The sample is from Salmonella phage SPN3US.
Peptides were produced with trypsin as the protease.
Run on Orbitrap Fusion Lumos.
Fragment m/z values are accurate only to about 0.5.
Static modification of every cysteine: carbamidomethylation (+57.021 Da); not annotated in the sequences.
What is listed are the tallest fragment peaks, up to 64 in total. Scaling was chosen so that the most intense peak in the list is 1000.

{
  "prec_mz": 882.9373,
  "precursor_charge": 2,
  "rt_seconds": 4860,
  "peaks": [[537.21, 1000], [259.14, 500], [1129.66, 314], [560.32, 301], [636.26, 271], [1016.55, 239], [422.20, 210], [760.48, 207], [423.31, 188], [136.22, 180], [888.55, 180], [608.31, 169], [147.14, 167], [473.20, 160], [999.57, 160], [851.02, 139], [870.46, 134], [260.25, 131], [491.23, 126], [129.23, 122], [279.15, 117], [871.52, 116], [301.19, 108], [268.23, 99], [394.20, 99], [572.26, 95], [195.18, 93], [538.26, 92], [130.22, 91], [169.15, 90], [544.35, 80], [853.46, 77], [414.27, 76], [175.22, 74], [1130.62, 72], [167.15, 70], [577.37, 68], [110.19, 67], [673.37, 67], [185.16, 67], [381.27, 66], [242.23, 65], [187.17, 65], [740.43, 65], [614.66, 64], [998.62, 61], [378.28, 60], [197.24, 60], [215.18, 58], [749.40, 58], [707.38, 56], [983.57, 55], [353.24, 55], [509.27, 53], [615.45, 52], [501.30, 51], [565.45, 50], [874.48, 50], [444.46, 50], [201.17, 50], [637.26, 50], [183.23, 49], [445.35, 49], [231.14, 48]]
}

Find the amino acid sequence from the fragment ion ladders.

In neutral form, the 2+ precursor at m/z 882.9373 has a mass of 1763.860 Da.

With water plus a proton (19.018) as the starting point, the y ladder from the C-terminus reads:
y1 147.14: +128.12 = K/Q
y2 260.25: +113.11 = L/I
y3 423.31: +163.06 = Y
y4 560.32: +137.01 = H
y5 673.37: +113.05 = L/I
y6 760.48: +87.11 = S
y7 888.55: +128.07 = K/Q
y8 1016.55: +128.00 = K/Q
y9 1129.66: +113.11 = L/I
Step from the final y ion to the whole peptide (MH+): 635.21 = a gap that this step does not resolve

b ladder as read from the N-terminus, with a proton (1.007) as the base:
b2 259.14: +258.13 = perhaps E + E
b3 422.20: +163.06 = Y
b4 537.21: +115.01 = D
b5 636.26: +99.05 = V
b6 749.40: +113.14 = L/I

These singly charged ions give only part of the sequence: {258.13}YDVL(K/Q)(K/Q)SLHYL(K/Q). I and L are not distinguished.

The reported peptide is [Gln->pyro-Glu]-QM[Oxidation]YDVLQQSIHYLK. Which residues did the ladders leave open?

258.13: [Gln->pyro-Glu]-QM[Oxidation], 258.067 by calculation
Calculated mass 1763.855 Da; observed 1763.860 Da.

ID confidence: 99%
Interpreted peaks: 110.19 imm H | 129.23 y1-18 | 136.22 imm Y | 147.14 y1 | 231.14 a2 | 259.14 b2 | 260.25 y2 | 394.20 a3 | 422.20 b3 | 423.31 y3 | 537.21 b4 | 538.26 b4 iso1 | 560.32 y4 | 565.45 y9^2+ | 608.31 a5 | 636.26 b5 | 637.26 b5 iso1 | 673.37 y5 | 749.40 b6 | 760.48 y6 | 870.46 y7-18 | 888.55 y7 | 998.62 y8-18 | 999.57 y8-17 | 1016.55 y8 | 1129.66 y9 | 1130.62 y9 iso1